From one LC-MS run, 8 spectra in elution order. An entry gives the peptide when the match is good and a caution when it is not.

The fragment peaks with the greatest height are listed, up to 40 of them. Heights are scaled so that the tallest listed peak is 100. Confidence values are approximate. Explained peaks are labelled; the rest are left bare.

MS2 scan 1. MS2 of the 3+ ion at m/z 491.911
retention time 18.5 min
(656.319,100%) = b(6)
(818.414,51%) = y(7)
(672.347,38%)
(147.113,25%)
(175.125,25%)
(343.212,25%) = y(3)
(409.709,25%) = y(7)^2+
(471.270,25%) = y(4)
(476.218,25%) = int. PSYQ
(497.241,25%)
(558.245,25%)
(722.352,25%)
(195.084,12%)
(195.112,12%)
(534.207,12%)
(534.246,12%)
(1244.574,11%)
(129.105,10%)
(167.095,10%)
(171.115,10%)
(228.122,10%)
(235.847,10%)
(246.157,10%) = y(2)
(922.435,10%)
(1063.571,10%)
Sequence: YAGHQVPSYQPAR
Confidence: fairly confident, 90%
Mods: none | Formula: C66H96N20O19 | Cleavages seen: 4 of 12 | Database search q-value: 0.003 | Protein's organism: Cicer arietinum

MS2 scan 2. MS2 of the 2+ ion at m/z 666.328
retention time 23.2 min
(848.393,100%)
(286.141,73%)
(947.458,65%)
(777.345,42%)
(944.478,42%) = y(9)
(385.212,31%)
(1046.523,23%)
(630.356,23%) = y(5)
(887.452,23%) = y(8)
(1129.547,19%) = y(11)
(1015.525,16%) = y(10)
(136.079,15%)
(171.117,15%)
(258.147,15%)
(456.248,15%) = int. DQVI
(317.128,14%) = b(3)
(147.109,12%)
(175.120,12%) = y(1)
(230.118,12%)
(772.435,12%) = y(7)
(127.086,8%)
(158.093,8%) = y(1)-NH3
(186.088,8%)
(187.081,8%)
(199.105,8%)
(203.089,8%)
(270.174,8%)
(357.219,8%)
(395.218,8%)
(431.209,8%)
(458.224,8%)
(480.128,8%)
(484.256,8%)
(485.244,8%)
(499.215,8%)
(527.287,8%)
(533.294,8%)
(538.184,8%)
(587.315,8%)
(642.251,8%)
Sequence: AMNAGDAADQVIR
Confidence: fairly confident, 90%
Mods: none | Formula: C53H90N18O20S | Cleavages seen: 7 of 12 | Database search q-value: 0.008 | Protein's organism: Cicer arietinum

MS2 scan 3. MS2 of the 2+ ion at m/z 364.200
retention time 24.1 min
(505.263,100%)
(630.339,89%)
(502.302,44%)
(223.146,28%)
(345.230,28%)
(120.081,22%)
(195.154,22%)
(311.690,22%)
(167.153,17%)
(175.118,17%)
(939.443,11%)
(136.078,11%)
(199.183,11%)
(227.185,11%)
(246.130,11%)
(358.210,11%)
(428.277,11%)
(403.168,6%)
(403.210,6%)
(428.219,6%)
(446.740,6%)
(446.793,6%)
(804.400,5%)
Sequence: no confident match

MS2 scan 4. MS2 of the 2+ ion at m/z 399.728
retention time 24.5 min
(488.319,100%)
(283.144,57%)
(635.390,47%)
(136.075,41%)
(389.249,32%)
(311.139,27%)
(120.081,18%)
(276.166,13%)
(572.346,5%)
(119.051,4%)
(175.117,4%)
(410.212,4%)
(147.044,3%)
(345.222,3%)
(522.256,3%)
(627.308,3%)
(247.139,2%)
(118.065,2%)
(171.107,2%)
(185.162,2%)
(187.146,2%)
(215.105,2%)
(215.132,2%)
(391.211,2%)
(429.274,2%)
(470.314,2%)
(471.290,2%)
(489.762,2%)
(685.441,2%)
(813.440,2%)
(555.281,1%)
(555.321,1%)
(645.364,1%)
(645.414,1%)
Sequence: none found

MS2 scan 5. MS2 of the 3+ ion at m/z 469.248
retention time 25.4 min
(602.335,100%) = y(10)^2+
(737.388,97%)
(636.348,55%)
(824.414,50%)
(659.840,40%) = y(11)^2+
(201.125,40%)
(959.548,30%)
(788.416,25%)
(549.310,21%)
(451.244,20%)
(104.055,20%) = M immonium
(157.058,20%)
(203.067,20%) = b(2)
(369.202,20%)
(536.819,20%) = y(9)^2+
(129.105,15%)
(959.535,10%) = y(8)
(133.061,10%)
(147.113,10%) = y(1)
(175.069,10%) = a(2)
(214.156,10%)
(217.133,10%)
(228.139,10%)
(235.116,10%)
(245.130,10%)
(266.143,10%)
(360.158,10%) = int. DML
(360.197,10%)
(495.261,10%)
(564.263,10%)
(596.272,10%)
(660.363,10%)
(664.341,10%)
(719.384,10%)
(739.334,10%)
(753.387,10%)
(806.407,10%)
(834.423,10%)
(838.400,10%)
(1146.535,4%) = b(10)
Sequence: SDMLEVDKEVIK
Confidence: leaning, 70%
Could also be: none of these [doubtful, 30%]

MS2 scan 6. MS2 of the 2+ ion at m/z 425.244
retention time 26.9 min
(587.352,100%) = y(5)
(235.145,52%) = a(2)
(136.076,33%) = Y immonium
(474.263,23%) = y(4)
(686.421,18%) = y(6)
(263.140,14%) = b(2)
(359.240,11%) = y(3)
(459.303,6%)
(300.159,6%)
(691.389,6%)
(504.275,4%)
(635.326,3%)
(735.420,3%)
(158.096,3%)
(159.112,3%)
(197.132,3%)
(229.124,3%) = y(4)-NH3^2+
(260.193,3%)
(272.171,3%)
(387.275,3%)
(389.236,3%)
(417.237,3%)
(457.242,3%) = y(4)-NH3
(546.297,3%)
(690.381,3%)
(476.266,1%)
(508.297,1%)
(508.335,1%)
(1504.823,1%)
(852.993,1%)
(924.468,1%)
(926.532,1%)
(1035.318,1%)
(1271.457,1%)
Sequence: YVLDALR
Confidence: fairly confident, 85%
Could also be: none of these [doubtful, 15%]
Mods: none | Formula: C39H64N10O11 | Cleavages seen: 4 of 6 | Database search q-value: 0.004

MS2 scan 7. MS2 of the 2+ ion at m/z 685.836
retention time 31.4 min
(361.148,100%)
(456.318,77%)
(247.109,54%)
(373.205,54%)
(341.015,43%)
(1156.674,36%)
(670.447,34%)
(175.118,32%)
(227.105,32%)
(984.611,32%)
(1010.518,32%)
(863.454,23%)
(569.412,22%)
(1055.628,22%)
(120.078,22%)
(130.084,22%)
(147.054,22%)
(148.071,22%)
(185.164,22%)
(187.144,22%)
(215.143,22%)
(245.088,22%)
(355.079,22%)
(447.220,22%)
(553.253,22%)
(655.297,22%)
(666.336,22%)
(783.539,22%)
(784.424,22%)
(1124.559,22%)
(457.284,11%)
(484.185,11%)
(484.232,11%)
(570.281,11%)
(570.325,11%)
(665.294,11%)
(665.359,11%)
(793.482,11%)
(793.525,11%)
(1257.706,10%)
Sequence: unknown

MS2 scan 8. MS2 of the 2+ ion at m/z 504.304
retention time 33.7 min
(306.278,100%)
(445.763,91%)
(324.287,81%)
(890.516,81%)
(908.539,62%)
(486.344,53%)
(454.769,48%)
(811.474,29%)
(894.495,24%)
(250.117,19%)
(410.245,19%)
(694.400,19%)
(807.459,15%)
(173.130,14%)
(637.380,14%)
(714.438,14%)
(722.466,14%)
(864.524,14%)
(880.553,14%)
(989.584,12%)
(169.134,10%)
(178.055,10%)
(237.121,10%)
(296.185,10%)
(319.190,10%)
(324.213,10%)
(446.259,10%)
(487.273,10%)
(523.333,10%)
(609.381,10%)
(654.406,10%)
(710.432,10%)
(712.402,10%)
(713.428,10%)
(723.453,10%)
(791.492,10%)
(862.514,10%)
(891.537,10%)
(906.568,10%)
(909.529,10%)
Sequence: no peptide assigned

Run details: The sample under study is from Cicer arietinum. Cleaved with trypsin. Acquisition was done on TripleTOF 6600.